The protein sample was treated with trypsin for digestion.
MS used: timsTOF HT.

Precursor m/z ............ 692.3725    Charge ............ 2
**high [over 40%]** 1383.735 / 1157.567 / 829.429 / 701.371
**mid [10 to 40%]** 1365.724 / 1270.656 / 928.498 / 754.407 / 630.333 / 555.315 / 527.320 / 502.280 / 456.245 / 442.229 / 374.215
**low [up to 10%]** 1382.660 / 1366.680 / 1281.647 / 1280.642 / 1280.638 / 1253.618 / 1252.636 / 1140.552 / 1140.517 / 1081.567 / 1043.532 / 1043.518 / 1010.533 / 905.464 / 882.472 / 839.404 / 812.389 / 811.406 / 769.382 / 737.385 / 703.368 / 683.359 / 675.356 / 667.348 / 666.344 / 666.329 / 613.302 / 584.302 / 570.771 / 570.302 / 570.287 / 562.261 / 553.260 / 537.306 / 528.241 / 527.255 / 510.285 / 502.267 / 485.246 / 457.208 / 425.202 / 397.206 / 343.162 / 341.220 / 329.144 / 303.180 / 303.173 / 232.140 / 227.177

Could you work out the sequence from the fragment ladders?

The precursor at m/z 692.3725 with charge 2+ has a neutral mass of 1382.730 Da.

With water plus a proton (19.018) as the starting point, the y ladder from the C-terminus reads:
y2 232.140: +213.122 = a gap that fits G + R, or N + V (order open)
y3 303.180: +71.040 = A
y4 374.215: +71.035 = A
y5 502.280: +128.065 = Q
y6 630.333: +128.053 = Q
y7 701.371: +71.038 = A
y8 829.429: +128.058 = Q
y9 928.498: +99.069 = V
y10 1043.518: +115.020 = D
y11 1157.567: +114.049 = N
y12 1270.656: +113.089 = L/I
Last y -> MH+ (whole peptide): 113.08 = L/I

With a proton (1.007) as the starting point, the b ladder from the N-terminus reads:
b2 227.177: +226.170 = a gap consistent with L/I + L/I
b3 341.220: +114.043 = N
b4 456.245: +115.025 = D
b5 555.315: +99.070 = V
b7 754.407: +199.092 = a gap that fits A + Q (order open)
b8 882.472: +128.065 = Q
b9 1010.533: +128.061 = Q
b10 1081.567: +71.034 = A
End of the b ladder to MH+ - H2O: 284.16 = a gap that fits Q + R (order open)

From these steps alone: LLNDVQAQQAA[213.122]. L = Leu or Ile.

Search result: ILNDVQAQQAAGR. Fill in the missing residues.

GR weighs 213.123, for the gap of 213.122.
Peptide mass: 1382.727 Da (calculated).

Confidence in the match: confident
Fragment annotation:
227.177,b2+
232.140,y2+
303.180,y3+
329.144,internal NDV
341.220,b3+
343.162,internal LND
374.215,y4+
442.229,internal LNDV
456.245,b4+
457.208,internal NDVQ
485.246,y5-NH3+
502.280,y5+
527.320,a5+
537.306,b5-H2O+
555.315,b5+
570.287,y11-H2O++
570.771,y11-NH3++
613.302,y6-NH3+
630.333,y6+
666.344,b6-NH3+
701.371,y7+
737.385,b7-NH3+
754.407,b7+
829.429,y8+
882.472,b8+
928.498,y9+
1010.533,b9+
1043.518,y10+
1081.567,b10+
1140.552,y11-NH3+
1157.567,y11+
1252.636,y12-H2O+
1253.618,y12-NH3+
1270.656,y12+
1383.735,precursor+